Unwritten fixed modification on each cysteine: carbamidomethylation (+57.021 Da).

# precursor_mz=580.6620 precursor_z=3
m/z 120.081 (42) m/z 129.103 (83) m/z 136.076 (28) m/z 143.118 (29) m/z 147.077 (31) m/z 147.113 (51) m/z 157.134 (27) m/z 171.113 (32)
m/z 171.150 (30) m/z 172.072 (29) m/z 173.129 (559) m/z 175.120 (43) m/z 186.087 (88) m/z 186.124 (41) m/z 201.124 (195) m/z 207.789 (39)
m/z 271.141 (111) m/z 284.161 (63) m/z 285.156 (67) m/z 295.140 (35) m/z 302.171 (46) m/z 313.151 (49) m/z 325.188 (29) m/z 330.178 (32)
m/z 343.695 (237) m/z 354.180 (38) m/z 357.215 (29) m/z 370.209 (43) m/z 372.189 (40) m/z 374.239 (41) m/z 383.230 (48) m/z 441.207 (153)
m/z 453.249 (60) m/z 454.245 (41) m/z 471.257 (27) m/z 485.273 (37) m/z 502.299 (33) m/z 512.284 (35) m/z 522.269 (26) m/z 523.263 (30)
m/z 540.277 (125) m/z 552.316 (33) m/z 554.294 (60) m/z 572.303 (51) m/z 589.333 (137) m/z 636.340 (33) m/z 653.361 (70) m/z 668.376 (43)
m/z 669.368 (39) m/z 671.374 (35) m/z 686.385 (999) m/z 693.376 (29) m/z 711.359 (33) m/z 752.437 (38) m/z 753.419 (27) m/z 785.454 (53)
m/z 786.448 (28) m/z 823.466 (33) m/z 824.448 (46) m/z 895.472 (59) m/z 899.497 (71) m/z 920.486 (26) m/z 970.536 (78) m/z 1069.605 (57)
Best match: SITVNGVVANVPSQQVK (confidence 99%)
Molecular formula: C75H130N22O25
Monoisotopic mass: 1738.9577 Da
Intensity explained: 82%
Observed mass: 1738.964 Da
Fragment ions: 129.10 = y1-H2O+, 143.12 = internal VA-CO, 147.11 = y1+, 171.11 = internal VA, 172.07 = internal NG, 173.13 = a2+, 186.09 = internal AN, 201.12 = b2+, 271.14 = internal VNG, 284.16 = b3-H2O+, 285.16 = internal VAN, 295.14 = internal PSQ-H2O, 302.17 = b3+, 313.15 = internal PSQ, 343.70 = y6++, 357.22 = y3-NH3+, 370.21 = internal VNGV, 372.19 = internal TVNG, 374.24 = y3+, 383.23 = b4-H2O+, 441.21 = internal PSQQ, 485.27 = y4-NH3+, 502.30 = y4+, 540.28 = internal PSQQV, 554.29 = b6-H2O+, 572.30 = b6+, 589.33 = y5+, 653.36 = b7-H2O+, 668.38 = y6-H2O+, 671.37 = b7+, 686.39 = y6+, 752.44 = b8-H2O+, 753.42 = b8-NH3+, 785.45 = y7+, 823.47 = b9-H2O+, 824.45 = b9-NH3+, 899.50 = y8+, 970.54 = y9+, 1069.61 = y10+

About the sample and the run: Origin (species): Burkholderia sp. H5.7(2011). Recorded for this sample: strain: SRS-46; genome: SAMN08567954; material: cells; treatment: uranyl nitrate; dose: 1000 µM uranium; time: 1 day; medium: 4 M medium with 0.04% yeast extract. Peptides were generated by digestion with trypsin. Data were collected on Q Exactive.